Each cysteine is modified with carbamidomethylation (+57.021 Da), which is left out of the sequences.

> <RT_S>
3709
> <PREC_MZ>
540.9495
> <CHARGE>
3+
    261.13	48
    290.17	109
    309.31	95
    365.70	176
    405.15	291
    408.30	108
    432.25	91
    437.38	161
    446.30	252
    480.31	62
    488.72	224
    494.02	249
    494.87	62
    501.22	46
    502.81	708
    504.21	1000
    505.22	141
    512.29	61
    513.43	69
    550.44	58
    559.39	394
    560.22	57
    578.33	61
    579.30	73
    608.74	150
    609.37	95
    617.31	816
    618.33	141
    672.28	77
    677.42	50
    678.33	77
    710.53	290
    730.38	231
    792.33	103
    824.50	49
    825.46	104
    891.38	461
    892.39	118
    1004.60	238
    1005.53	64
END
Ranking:
1. NSPLHDGAVIIVDDR | 99%
Modifications: none; Elemental formula: C69H113N21O24; Calculated mass: 1619.8267 Da; Share of listed intensity explained: 78%; Cleavages seen: 7 of 14; Order not shown by the fragments: N1-S2, P3-A8, D14-R15
Fragment annotation: 290.17: y2; 405.15: y3; 504.21: y4; 617.31: y5; 309.31: y5^2; 730.38: y6; 365.70: y6^2; 710.53: y13^2; 792.33: b8; 891.38: b9; 446.30: b9^2; 1004.60: b10; 502.81: b10^2; 559.39: b11^2; 608.74: b12^2; 437.38: b9-18^2; 550.44: b11-18^2; 505.22: y4+i; 618.33: y5+i; 892.39: b9+i; 1005.53: b10+i

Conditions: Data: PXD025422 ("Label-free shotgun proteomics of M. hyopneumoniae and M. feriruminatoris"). The study's record names Mesomycoplasma hyopneumoniae 232 and Mycoplasma feriruminatoris. Sample details: strain: 232; material: cells; medium: Hayflick medium without glucose with 0.5% sodium pyruvate; time: 48 h growth. The peptides result from digestion with trypsin. Run on LTQ Orbitrap Velos, fragmented with CID. Fragments were measured at unit resolution, so match them within 0.5 m/z.